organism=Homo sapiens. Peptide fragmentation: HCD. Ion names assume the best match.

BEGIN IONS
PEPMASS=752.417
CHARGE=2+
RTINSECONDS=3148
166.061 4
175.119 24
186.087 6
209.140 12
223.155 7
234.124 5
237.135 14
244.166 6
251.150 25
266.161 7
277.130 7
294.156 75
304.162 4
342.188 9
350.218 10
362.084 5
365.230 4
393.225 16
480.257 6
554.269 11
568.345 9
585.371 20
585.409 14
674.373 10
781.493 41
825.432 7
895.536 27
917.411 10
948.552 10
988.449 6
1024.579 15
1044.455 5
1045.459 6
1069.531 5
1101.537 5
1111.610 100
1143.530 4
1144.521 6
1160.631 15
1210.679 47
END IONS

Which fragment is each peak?
1111.610 -> y10+; 294.156 -> b2+; 1210.679 -> y11+; 781.493 -> y7+; 895.536 -> y8+; 175.119 -> y1+; 585.371 -> y5+; 393.225 -> b3+; 1024.579 -> y9+; 237.135 -> int(HV); 209.140 -> int(HV-CO); 674.373 -> y12++; 568.345 -> y5-NH3+; 266.161 -> a2+; 480.257 -> b4+; 365.230 -> a3+

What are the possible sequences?
[+43.0058]-LHVSENPVPLTVR (0.99)

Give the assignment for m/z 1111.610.
Assignment for m/z 1111.610: y10+, i.e. the last 10 residues (SENPVPLTVR), charge 1+.